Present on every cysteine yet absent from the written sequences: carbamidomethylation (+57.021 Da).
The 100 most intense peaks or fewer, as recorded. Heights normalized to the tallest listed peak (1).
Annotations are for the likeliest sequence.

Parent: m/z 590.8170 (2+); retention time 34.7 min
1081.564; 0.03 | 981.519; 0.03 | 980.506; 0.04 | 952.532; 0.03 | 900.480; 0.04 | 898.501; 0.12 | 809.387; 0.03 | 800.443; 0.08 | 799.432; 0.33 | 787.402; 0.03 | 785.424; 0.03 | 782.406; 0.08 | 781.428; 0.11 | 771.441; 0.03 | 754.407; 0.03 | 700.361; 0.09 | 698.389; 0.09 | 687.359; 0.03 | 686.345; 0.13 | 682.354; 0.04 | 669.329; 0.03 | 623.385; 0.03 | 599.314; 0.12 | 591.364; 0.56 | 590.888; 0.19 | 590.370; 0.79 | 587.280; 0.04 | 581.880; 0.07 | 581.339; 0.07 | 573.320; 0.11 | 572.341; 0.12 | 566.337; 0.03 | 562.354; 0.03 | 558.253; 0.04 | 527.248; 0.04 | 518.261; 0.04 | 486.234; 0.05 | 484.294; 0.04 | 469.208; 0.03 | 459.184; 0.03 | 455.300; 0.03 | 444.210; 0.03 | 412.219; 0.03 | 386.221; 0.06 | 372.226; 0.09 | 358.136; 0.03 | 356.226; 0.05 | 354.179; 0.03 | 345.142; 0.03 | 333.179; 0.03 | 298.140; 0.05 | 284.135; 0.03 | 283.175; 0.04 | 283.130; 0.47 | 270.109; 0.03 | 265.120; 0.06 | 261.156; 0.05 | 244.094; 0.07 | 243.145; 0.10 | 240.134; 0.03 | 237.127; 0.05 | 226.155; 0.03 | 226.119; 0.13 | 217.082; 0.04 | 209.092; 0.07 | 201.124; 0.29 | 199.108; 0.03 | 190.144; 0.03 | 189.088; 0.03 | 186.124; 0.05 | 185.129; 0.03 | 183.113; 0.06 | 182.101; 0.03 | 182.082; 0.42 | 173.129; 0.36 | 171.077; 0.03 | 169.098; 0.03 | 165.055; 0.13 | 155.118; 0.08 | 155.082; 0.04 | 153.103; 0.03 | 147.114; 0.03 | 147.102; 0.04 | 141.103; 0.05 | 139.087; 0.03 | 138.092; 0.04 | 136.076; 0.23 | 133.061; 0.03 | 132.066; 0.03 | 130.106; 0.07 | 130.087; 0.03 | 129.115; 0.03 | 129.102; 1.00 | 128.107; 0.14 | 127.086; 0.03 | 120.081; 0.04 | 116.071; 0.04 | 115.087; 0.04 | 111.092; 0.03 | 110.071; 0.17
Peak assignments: {"182.08": "y1 +Y", "283.13": "y2 +T", "980.51": "y8", "1081.56": "y9 +T", "201.12": "b2 +VT", "444.21": "b4 +DQ", "558.25": "b5 +N", "686.35": "b6 +K", "799.43": "b7 +I", "898.50": "b8 +V", "265.12": "y2-H2O", "183.11": "b2-H2O", "298.14": "b3-H2O", "669.33": "b6-NH3", "781.43": "b7-H2O", "782.41": "b7-NH3", "173.13": "a2", "771.44": "a7", "345.14": "TDQ internal", "358.14": "DQN internal", "455.30": "NKIV internal", "459.18": "TDQN internal", "486.23": "DQNK internal", "136.08": "immonium Y", "284.14": "y2 13C"}
Peptide call: VTDQNKIVTY 0.99
Modifications: none; Chemical formula: C52H85N13O18; Intensity explained: 34%; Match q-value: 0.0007; Protein match: DNA polymerase delta subunit 3 (POLD3, Q15054); Location: 14-23; Species: Homo sapiens

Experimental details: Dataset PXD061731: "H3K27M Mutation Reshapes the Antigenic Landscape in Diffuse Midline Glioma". Sample: Homo sapiens. Conditions of this sample: strain: BT245; material: cells; genotype: H3K27M knockout (mutant H3F3A allele disrupted); health: diffuse midline glioma, H3K27-altered; treatment: untreated; medium: tumour stem medium; extract: HLA class I immunoprecipitation (W6/32). The workflow contained no protease digestion step. Instrument = Orbitrap Exploris 480; fragmentation = HCD.